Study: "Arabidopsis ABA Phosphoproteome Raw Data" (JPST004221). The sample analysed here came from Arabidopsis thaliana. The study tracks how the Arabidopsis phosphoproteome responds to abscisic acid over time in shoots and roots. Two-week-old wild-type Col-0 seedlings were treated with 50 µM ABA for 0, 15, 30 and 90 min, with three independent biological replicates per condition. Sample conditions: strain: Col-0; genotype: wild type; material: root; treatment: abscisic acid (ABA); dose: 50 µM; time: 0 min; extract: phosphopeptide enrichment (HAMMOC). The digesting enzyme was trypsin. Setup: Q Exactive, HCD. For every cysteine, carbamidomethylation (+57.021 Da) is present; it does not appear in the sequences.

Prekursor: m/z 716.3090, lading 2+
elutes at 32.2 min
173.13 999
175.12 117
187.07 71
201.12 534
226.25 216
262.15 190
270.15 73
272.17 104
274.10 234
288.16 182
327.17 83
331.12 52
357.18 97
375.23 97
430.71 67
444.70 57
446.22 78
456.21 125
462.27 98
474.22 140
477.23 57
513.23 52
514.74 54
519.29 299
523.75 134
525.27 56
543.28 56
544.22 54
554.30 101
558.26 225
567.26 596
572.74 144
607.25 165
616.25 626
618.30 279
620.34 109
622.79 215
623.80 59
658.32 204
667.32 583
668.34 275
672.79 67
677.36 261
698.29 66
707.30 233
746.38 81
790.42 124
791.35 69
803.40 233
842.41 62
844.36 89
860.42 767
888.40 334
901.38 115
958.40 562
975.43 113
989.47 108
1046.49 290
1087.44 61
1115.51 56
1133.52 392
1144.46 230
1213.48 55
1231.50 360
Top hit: SLSGEGGS[Phospho]GTGSLSR (99%)
Formula: C52H91N18O27P; Theoretical neutral mass: 1430.6039 Da; Intensity explained: 78%; Order taken from the database: none
Annotation: 173.13 (a2) | 175.12 (y1) | 187.07 (internal GE) | 201.12 (b2) | 262.15 (y2) | 270.15 (b3-H2O) | 274.10 (internal SGE) | 288.16 (b3) | 327.17 (b4-H2O) | 331.12 (internal SGEG) | 375.23 (y3) | 430.71 (y10-H3PO4++) | 446.22 (a5) | 456.21 (b5-H2O) | 462.27 (y4) | 474.22 (b5) | 513.23 (b6-H2O) | 519.29 (y5) | 523.75 (y12-H3PO4++) | 544.22 (y11++) | 567.26 (y13-H3PO4++) | 572.74 (y12++) | 607.25 (y13-H2O++) | 616.25 (y13++) | 620.34 (y6) | 623.80 (y14-H3PO4++) | 667.32 (precursor-H3PO4++) | 672.79 (y14++) | 677.36 (y7) | 707.30 (precursor-H2O++) | 746.38 (y8-H3PO4) | 803.40 (y9-H3PO4) | 844.36 (y8) | 860.42 (y10-H3PO4) | 901.38 (y9) | 958.40 (y10) | 989.47 (y11-H3PO4) | 1046.49 (y12-H3PO4) | 1087.44 (y11) | 1133.52 (y13-H3PO4) | 1144.46 (y12) | 1213.48 (y13-H2O) | 1231.50 (y13)